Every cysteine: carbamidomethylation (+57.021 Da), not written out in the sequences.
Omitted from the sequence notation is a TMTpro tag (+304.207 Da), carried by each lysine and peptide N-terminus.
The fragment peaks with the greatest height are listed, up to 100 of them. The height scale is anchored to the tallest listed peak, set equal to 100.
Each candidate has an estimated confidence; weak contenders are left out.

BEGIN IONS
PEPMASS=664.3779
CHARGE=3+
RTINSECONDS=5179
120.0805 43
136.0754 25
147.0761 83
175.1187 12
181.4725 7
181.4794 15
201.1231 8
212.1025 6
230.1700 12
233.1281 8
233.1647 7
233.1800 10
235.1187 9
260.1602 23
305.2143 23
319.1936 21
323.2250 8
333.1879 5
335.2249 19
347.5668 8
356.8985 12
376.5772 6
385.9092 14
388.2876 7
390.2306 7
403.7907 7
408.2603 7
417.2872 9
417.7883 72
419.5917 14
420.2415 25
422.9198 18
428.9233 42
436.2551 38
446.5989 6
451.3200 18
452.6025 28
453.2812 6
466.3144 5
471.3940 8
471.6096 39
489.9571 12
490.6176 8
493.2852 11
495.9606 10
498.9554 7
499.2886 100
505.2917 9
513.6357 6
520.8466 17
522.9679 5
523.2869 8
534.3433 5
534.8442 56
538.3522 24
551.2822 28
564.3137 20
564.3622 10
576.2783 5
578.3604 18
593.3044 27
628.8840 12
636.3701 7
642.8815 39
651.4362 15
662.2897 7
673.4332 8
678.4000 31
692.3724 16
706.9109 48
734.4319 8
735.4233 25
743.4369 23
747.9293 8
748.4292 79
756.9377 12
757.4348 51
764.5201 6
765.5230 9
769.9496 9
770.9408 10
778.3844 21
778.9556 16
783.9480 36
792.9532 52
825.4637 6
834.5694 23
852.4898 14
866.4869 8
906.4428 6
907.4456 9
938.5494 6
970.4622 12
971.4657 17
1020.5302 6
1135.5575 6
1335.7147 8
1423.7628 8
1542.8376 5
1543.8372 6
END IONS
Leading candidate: PKPHSEAGTAFIQ
Certainty: 99%
Modified residues: only the fixed ones | Precursor error: -0.7 ppm | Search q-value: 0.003 | Protein match: Pyruvate kinase PKM (Pkm, P52480) | Protein positions: 2-14 | Protein's organism: Mus musculus | Precursor neutral mass: 1990.112 Da | Specificity: one end was not made by the enzyme
Interpreted peaks:
| m/z | ion |
|---|---|
| 120.0805 | immonium F |
| 147.0761 | y1 |
| 260.1602 | y2 |
| 305.2143 | whole tag |
| 417.7883 | b2++ |
| 466.3144 | b3++ |
| 534.8442 | b4++ |
| 578.3604 | b5++ |
| 642.8815 | b6++ |
| 678.4000 | b7++ |
| 706.9109 | b8++ |
| 748.4292 | b9-H2O++ |
| 757.4348 | b9++ |
| 783.9480 | b10-H2O++ |
| 792.9532 | b10++ |
| 834.5694 | b2 |
| 866.4869 | b11++ |

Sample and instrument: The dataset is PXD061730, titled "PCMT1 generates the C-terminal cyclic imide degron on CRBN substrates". Species listed for the study: Homo sapiens and Mus musculus. Conditions of this sample: run type: fraction series; material: hippocampus; tmt channels: wild type and Crbn knockout mice (4 each); fraction: 7. enzyme=trypsin. The mass spectrometer used was Orbitrap Eclipse, with HCD as the fragmentation method.